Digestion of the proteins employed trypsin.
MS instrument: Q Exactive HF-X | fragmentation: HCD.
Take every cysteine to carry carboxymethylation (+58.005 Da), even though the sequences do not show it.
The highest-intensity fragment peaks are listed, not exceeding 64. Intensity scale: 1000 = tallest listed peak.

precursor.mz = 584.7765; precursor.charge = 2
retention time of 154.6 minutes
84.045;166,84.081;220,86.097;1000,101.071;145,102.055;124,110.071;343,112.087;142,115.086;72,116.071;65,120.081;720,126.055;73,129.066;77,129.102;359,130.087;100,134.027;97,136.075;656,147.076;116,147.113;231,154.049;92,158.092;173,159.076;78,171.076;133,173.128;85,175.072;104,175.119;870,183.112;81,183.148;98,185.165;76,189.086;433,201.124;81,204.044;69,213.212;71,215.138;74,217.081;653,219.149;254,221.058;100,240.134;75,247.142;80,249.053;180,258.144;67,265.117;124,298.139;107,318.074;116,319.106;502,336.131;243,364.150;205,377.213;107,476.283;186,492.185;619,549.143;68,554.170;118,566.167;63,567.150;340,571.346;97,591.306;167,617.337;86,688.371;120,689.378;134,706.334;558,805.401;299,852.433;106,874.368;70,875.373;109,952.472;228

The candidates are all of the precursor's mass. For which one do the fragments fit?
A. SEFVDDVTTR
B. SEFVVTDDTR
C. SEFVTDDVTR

A

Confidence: confident, 99%
What each peak is: 175.119 is y1 | 377.213 is y3 | 476.283 is y4 | 591.306 is y5 | 706.334 is y6 | 805.401 is y7 | 952.472 is y8 | 217.081 is b2 | 364.150 is b3 | 158.092 is y1-17 | 875.373 is b8-18 | 189.086 is a2 | 84.045 is E-18 immonium | 102.055 is E immonium | 112.087 is R-17 immonium | 120.081 is F immonium